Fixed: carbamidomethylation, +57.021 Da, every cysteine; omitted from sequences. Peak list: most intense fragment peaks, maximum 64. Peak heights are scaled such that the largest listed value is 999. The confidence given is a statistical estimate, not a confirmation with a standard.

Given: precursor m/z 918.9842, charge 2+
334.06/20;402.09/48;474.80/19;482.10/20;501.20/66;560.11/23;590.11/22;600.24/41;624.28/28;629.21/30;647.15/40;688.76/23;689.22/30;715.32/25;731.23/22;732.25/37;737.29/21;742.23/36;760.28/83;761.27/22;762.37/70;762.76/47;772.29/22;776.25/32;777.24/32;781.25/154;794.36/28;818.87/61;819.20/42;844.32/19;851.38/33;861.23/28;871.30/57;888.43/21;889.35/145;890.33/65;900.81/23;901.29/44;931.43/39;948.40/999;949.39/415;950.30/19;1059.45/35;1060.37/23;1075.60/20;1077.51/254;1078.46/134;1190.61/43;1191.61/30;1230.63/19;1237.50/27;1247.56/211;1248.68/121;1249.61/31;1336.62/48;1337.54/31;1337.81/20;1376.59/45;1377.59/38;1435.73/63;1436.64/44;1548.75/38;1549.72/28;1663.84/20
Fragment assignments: 402.09 y3, 501.20 y4, 600.24 y5, 737.29 y6, 794.36 y7, 851.38 y8, 948.40 y9, 1077.51 y10, 1190.61 y11, 1247.56 y12, 624.28 y12^2, 1376.59 y13, 688.76 y13^2, 762.37 y14^2, 818.87 y15^2, 590.11 b5, 647.15 b6, 760.28 b7, 889.35 b8, 1237.50 b12, 1336.62 b13, 1435.73 b14, 1548.75 b15, 931.43 y9-NH3, 1059.45 y10-H2O, 1230.63 y12-NH3, 629.21 b6-H2O, 742.23 b7-H2O, 871.30 b8-H2O, 732.25 a7, 761.27 b7 13C, 890.33 b8 13C, 949.39 y9 13C, 1078.46 y10 13C, 1191.61 y11 13C, 1248.68 y12 13C, 1337.54 b13 13C, 1377.59 y13 13C, 1436.64 b14 13C, 1549.72 b15 13C
Top candidate: AEIFEGLEPGGHVVLNR
Chance of being right: 99%
Molecular formula: C82H129N23O25 | Theoretical neutral mass: 1835.9530 Da | Precursor error: +0.5 ppm | Explained intensity: 83% | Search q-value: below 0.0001 | Measured neutral mass: 1835.954 Da

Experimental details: Organism: Rhizobium cf. leguminosarum. Sample conditions: material: whole cell lysate; treatment: sulfoquinovose. The peptides result from digestion with trypsin. Precursors were fragmented using CID; instrument: LTQ Orbitrap Elite. Fragment masses are of low resolution, good to about 0.5 m/z.